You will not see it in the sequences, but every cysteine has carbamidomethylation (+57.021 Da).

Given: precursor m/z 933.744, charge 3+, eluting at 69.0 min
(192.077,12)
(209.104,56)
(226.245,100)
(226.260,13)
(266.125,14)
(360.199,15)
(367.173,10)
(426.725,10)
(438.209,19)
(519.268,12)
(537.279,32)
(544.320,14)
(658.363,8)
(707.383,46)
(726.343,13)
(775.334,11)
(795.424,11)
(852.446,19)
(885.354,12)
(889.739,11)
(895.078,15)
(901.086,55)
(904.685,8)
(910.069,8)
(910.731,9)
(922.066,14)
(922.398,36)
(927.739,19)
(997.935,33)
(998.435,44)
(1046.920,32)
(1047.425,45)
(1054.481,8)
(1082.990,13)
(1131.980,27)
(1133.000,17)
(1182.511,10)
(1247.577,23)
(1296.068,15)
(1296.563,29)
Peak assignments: 209.104 (b2), 266.125 (b3), 360.199 (y4), 367.173 (b4), 426.725 (y9++), 438.209 (b5), 519.268 (b6-H2O), 537.279 (b6), 544.320 (y6), 658.363 (y7), 707.383 (b8), 726.343 (y15-H3PO4++), 775.334 (y15++), 795.424 (y8), 852.446 (y9), 901.086 (precursor-H3PO4+++), 910.069 (y27+++), 927.739 (precursor-H2O+++), 997.935 (y20-H3PO4++), 998.435 (y20-H3PO4++ M+1), 1046.920 (y20++), 1047.425 (y20++ M+1), 1054.481 (y21-H3PO4++), 1082.990 (y22-H3PO4++), 1131.980 (y22++), 1296.068 (y26++), 1296.563 (y26++ M+1)
Proposed peptide: AHGTAVGLPSEDDMGNS[Phospho]EVGHNALGAGR
Certainty: 0.98
PTMs: phosphorylation on S17
Theoretical neutral mass: 2798.2079 Da
Bonds covered: 13 of 27
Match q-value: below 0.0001
Neutral mass: 2798.210 Da
Stretches of unproven order: G7-L8, P9-D13, M14-V19, A23-L24, G25-R28

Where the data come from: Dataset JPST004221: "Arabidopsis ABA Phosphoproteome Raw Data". organism=Arabidopsis thaliana. The sample: strain: Col-0; genotype: wild type; material: shoot; treatment: abscisic acid (ABA); dose: 50 µM; time: 90 min; extract: phosphopeptide enrichment (HAMMOC). Cleaved with trypsin. Acquired on Q Exactive with HCD.